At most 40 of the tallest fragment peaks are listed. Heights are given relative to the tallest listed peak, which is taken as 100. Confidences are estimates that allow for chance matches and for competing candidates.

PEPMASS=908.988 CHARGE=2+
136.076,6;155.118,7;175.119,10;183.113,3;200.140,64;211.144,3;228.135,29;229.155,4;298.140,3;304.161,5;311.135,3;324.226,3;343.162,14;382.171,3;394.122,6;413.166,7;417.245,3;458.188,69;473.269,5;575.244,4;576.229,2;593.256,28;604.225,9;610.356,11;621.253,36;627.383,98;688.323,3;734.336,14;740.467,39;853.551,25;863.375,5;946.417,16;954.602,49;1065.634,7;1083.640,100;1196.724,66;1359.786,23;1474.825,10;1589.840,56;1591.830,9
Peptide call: (+57.02)-AVDDYIETLIPLLER
Estimated confidence: medium, 70%
Close rivals: something unlisted - very low, 30%
Peak annotations: 1083.640 (y9) | 627.383 (y5) | 458.188 (b4) | 1196.724 (y10) | 200.140 (a2) | 1589.840 (y13) | 954.602 (y8) | 740.467 (y6) | 621.253 (b5) | 228.135 (b2) | 593.256 (a5) | 853.551 (y7) | 1359.786 (y11) | 946.417 (b8-H2O) | 734.336 (b6) | 343.162 (b3) | 610.356 (y5-NH3) | 175.119 (y1) | 1474.825 (y12) | 1065.634 (y9-H2O) | 136.076 (immonium Y) | 394.122 (DDY internal) | 863.375 (b7) | 304.161 (y2) | 417.245 (y3) | 211.144 (IP internal) | 324.226 (LIP internal)

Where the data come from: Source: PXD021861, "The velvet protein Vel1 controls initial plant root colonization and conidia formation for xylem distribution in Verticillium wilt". Taxonomy: Verticillium dahliae JR2. The sample: strain: JR2; material: mycelium; medium: potato dextrose medium; time: 72 h growth; extract: GFP-Trap affinity pull-down. Protease: trypsin. The experiment used Q Exactive HF as its mass spectrometer. Fragment m/z values are singly charged equivalents where a charge could be assigned, and as recorded otherwise.